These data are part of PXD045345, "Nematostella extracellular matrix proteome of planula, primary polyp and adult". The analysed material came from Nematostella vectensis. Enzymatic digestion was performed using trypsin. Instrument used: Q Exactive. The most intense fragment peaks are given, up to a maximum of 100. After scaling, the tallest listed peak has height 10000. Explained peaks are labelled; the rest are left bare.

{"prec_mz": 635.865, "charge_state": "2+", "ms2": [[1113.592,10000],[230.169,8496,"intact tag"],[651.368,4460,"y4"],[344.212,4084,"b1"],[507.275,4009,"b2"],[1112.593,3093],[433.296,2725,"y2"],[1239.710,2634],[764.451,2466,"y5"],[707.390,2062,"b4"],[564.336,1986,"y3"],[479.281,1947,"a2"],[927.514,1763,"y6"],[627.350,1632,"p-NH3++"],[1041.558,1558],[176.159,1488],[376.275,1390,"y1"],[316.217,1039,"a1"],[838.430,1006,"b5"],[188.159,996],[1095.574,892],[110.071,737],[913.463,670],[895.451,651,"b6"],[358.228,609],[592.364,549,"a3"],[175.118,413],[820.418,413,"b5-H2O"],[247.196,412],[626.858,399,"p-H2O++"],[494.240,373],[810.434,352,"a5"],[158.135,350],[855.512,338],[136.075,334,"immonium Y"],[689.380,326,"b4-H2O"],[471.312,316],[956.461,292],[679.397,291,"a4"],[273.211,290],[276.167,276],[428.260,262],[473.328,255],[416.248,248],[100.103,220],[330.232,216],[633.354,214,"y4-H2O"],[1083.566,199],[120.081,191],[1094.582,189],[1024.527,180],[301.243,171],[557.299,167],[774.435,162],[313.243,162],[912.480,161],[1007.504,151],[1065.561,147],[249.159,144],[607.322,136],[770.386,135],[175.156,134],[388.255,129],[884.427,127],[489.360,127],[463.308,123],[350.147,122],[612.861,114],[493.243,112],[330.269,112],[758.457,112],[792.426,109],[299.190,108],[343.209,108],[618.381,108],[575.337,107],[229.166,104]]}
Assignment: (+229.16)-NYLSMGK(+229.16) (confidence 99%)
Chemical formula: C51[13C]8H97N11[15N]2O15S; Theoretical neutral mass: 1269.7157 Da; Share of listed intensity explained: 58%; Backbone bonds with an ion: 6 of 6; Observed mass: 1269.715 Da